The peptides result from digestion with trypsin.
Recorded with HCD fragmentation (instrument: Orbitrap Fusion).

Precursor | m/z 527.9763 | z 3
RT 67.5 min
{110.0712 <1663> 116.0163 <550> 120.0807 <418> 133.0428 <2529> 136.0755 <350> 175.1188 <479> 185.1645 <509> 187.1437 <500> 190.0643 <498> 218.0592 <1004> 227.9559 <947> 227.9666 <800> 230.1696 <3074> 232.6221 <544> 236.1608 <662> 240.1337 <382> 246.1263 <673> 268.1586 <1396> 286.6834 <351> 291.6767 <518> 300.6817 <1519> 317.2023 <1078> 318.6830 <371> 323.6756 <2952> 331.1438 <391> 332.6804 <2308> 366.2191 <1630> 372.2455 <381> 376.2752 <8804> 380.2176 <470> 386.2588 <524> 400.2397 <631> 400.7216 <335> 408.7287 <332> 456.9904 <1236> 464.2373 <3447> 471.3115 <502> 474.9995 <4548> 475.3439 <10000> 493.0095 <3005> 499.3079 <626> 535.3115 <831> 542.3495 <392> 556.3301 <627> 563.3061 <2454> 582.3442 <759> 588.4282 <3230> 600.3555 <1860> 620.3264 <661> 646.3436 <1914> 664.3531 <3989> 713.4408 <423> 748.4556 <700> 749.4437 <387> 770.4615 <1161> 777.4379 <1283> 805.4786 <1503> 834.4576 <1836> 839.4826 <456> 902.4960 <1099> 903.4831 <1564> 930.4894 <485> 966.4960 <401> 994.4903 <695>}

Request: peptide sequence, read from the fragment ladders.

Precursor m/z = 527.9763, charge = 3+, neutral mass = 1580.907 Da.

For the y series, read from the C-terminus and start from water plus a proton (19.018):
y1 376.2752: +357.2574 = K(+229.16)
y2 475.3439: +99.0687 = V
y3 588.4282: +113.0843 = L/I
y4 748.4556: +160.0274 = C(+57.02)
y5 805.4786: +57.0230 = G
End of the y ladder to MH+: 776.44 = unidentified residues

Reading from the N-terminal end, the b series starts at a proton (1.007):
b1 317.2023: +316.1950 = S with the terminal +229.16
b2 464.2373: +147.0350 = M(+15.99)
b3 563.3061: +99.0688 = V
b4 664.3531: +101.0470 = T
b5 777.4379: +113.0848 = L/I
b6 834.4576: +57.0197 = G
b7 994.4903: +160.0327 = C(+57.02)
MH+ - H2O - last b ion: 569.41 = unidentified residues

The peptide that matches is (+229.16)-SM(+15.99)VTLGC(+57.02)LVK(+229.16), with a calculated mass of 1580.904 Da. Caveat: nothing in these steps tells L from I.

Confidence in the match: 99%
Ions assigned: 376.2752 y1, 475.3439 y2, 588.4282 y3, 748.4556 y4, 805.4786 y5, 317.2023 b1, 464.2373 b2, 563.3061 b3, 664.3531 b4, 777.4379 b5, 834.4576 b6, 994.4903 b7, 366.2191 y4-NH3^2, 400.2397 b2-CH4SO, 499.3079 b3-CH4SO, 600.3555 b4-CH4SO, 646.3436 b4-H2O, 713.4408 b5-CH4SO, 770.4615 b6-CH4SO, 930.4894 b7-CH4SO, 535.3115 a3, 749.4437 a5, 966.4960 a7, 190.0643 int(GC(+57.02)-CO), 218.0592 int(GC(+57.02)), 331.1438 int(LGC(+57.02)), 133.0428 immonium C(cam), 230.1696 whole tag